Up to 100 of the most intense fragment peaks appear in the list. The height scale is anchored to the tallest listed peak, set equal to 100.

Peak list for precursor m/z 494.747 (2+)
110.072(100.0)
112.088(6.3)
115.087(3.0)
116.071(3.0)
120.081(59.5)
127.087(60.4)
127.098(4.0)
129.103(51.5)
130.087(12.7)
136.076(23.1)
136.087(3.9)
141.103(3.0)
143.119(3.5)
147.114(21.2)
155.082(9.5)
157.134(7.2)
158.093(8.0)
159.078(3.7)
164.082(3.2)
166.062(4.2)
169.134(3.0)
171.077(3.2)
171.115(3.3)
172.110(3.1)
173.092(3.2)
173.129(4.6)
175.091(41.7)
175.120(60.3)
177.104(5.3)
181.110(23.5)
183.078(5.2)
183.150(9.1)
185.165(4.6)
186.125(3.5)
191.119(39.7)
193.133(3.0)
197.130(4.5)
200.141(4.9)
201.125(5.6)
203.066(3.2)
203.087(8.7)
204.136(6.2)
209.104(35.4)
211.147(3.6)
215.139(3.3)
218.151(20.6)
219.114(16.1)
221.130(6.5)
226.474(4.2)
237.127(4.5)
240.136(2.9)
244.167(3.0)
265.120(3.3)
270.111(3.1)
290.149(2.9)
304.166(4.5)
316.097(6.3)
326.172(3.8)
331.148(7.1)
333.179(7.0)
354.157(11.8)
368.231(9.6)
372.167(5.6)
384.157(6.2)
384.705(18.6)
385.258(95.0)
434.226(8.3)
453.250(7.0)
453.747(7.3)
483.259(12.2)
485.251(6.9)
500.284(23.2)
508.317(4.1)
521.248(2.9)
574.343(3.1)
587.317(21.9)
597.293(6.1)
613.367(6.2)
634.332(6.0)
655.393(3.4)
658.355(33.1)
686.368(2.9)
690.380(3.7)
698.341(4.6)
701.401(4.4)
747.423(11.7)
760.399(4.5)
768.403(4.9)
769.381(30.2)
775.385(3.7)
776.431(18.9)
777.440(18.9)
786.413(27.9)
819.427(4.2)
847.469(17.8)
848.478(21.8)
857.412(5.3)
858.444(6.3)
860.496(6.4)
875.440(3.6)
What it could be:
1) AMQASDPLR (0.99)
Molecular formula: C40H69N13O14S
Theoretical neutral mass: 987.4808 Da
Intensity explained: 32%
Cleavages seen: 6 of 8
Precursor neutral mass: 987.479 Da
Residues the ladder does not order: A1-M2, P7-L8
Assignments: 175.120 -> y1; 385.258 -> y3; 500.284 -> y4; 587.317 -> y5; 658.355 -> y6; 786.413 -> y7; 203.087 -> b2; 331.148 -> b3; 158.093 -> y1-NH3; 368.231 -> y3-NH3; 483.259 -> y4-NH3; 768.403 -> y7-H2O; 769.381 -> y7-NH3; 384.705 -> y7-H2O++; 175.091 -> a2; 326.172 -> int DPL; 112.088 -> imm R-NH3

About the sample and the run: Proteolytic enzyme: trypsin. Fragmentation was done with HCD.